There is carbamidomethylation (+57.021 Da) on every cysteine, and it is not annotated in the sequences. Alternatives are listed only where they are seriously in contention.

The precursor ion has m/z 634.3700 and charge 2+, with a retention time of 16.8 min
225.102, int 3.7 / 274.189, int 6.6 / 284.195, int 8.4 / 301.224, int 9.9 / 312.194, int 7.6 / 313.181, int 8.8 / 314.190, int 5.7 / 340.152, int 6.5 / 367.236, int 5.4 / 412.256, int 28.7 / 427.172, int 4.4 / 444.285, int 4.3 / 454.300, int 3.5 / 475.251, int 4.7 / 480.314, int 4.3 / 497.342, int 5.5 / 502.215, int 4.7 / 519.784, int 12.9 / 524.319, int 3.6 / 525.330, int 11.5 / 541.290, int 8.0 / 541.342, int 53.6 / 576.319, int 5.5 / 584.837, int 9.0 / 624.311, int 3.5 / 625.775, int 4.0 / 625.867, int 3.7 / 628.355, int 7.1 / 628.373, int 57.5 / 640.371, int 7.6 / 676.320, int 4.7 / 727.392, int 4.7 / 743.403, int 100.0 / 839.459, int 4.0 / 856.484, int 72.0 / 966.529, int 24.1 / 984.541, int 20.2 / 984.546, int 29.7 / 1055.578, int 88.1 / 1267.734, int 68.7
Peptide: VLAQLDSPGIVR
ID confidence: 99%
Chemical formula: C56H98N16O17
Theoretical neutral mass: 1266.7296 Da
Precursor mass error: -3.3 ppm
Cleavages seen: 9 of 11
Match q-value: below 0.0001
Species: Akkermansia muciniphila
Neutral mass: 1266.725 Da
What each peak is:
| m/z | ion |
|---|---|
| 274.189 | y2 |
| 284.195 | b3 |
| 412.256 | b4 |
| 444.285 | y4 |
| 497.342 | a5 |
| 519.784 | y10-NH3²⁺ |
| 524.319 | y5-NH3 |
| 525.330 | b5 |
| 541.342 | y5 |
| 576.319 | y11-NH3²⁺ |
| 584.837 | y11²⁺ |
| 625.867 | parent-NH3²⁺ |
| 628.373 | y6 |
| 640.371 | b6 |
| 727.392 | b7 |
| 743.403 | y7 |
| 839.459 | y8-NH3 |
| 856.484 | y8 |
| 966.529 | y9-H2O |
| 984.546 | y9 |
| 1055.578 | y10 |
| 1267.734 | parent |

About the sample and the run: Sample origin: Akkermansia muciniphila ATCC BAA-835. Sample conditions: strain: ATCC BAA-835; treatment: monoculture; medium: BHI base medium; material: cell pellet; time: 24 h. Digestion of the proteins employed trypsin. Mass spectrometer: timsTOF Pro.